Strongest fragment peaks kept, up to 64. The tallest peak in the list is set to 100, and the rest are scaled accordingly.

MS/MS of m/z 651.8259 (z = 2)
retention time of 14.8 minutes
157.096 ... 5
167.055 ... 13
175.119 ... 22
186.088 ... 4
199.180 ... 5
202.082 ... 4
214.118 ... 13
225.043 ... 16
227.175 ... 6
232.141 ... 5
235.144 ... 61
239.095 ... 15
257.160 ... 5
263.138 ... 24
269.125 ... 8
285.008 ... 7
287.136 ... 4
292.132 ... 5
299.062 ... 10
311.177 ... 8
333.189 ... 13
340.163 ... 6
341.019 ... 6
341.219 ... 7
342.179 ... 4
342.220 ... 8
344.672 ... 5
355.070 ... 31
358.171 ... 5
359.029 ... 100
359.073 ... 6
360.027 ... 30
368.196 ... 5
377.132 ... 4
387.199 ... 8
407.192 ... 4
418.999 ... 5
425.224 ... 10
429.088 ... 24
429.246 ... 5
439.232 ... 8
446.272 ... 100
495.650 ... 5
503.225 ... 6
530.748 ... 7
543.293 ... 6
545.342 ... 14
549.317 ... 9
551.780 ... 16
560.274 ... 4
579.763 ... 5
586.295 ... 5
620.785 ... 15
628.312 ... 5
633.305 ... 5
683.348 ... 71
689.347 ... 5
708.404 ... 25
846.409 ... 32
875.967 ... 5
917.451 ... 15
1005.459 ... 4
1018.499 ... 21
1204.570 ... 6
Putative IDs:
1) VGGATAYPAQPDR, 0.99
Mods: none | Monoisotopic mass: 1301.6364 Da | Mass error: +0.6 ppm | Cleavages seen: 9 of 12 | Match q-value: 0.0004 | Source protein: Derlin (LOC107781441, A0A1S3YZ57) | Precursor neutral mass: 1301.637 Da
Annotated peaks: 157.096: b2, 175.119: y1, 186.088: internal GGA, 214.118: b3, 287.136: internal GGAT, 342.179: y6++, 368.196: b5-H2O, 387.199: y3, 407.192: internal ATAY, 439.232: b6-H2O, 586.295: y5, 683.348: y6, 846.409: y7, 917.451: y8, 1018.499: y9

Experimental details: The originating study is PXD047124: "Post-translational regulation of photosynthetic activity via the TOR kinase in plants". Sample species: Nicotiana benthamiana. The proteins were cleaved with trypsin. For these measurements the instrument was Q Exactive and fragmentation was done by HCD.